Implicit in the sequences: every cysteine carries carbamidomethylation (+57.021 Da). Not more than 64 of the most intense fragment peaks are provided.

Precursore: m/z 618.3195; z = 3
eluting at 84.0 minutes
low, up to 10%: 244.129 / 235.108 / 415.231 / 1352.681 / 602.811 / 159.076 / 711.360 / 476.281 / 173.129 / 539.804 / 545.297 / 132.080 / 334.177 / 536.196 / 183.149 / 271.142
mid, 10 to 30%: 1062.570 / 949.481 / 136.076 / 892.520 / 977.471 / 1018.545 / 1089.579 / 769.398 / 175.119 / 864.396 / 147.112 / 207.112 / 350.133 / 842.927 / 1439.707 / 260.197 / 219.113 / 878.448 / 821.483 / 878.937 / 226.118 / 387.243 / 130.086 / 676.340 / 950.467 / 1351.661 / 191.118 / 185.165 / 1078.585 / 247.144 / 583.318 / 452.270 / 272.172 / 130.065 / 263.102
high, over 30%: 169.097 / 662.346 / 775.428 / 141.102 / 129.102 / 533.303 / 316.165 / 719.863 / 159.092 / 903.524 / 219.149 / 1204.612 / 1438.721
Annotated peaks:
y1: 175.119
y4: 476.281
y5: 533.303
y6: 662.346
y7: 775.428
y8: 903.524
y8(2+): 452.270
y9: 1018.545
y10: 1089.579
y10(2+): 545.297
y11: 1204.612
y11(2+): 602.811
y12(2+): 676.340
y13: 1438.721
y13(2+): 719.863
y14(2+): 769.398
y15(2+): 842.927
y16(2+): 878.448
b2: 169.097
b3: 316.165
b4: 415.231
a2: 141.102
internal AF-CO: 191.118
internal SF-CO: 207.112
internal AF: 219.113
internal FV-CO: 219.149
internal SF: 235.108
internal DK: 244.129
internal FV: 247.144
internal FD: 263.102
internal FVS: 334.177
internal SFD: 350.133
Leading candidate: PAFVSFDADKLEGSLTR [99%]
PTMs: none | Taxon: Streptococcus mutans | Residues the ladder does not order: S14-T16

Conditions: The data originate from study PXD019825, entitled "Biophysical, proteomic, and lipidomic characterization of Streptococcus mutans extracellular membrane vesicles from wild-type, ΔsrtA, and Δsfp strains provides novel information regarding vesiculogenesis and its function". The sample under study is from Streptococcus mutans serotype C. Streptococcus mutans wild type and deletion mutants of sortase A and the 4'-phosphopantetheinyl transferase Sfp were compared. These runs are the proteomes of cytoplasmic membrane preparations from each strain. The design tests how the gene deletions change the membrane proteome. Sample details: material: cytoplasmic membrane; medium: Terleckyj defined medium; genotype: srtA deletion. The protease here was trypsin. Mass spectrometer used: Q Exactive HF.